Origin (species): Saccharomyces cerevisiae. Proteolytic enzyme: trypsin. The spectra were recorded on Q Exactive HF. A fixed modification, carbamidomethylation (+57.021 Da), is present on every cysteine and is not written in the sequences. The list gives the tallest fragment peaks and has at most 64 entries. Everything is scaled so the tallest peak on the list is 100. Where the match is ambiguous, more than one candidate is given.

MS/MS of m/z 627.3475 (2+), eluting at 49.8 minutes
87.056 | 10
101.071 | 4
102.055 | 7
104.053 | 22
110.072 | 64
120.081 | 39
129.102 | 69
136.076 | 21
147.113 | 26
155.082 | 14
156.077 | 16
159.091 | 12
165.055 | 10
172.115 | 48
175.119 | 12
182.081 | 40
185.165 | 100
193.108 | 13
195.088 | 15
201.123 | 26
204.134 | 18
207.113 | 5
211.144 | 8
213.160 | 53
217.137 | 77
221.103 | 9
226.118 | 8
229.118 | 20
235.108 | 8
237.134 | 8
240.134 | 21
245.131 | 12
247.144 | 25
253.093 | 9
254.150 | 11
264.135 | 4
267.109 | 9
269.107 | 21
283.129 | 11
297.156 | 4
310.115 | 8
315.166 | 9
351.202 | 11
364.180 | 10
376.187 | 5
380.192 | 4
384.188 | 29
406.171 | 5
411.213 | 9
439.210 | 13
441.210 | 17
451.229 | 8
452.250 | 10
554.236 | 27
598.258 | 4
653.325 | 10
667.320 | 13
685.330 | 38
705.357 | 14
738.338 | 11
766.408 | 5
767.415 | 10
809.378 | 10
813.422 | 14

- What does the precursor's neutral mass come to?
  Subtract 1.00728 from the m/z and multiply the result by 2: 1252.680 Da.

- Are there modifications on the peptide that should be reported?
  None.

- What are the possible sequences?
  VIVEKPFGHDL 0.99

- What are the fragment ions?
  {"185.165": "a2", "110.072": "imm H", "213.160": "b2", "120.081": "imm F", "685.330": "y6", "384.188": "y3", "554.236": "int(PFGHD)", "229.118": "y2-H2O", "441.210": "y4", "813.422": "y7", "439.210": "int(PFGH)", "667.320": "y6-H2O", "310.115": "int(GHD)", "102.055": "imm E"}

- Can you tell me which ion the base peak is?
  m/z 185.165 corresponds to a2, i.e. the first 2 residues (VI), charge 1+, minus CO.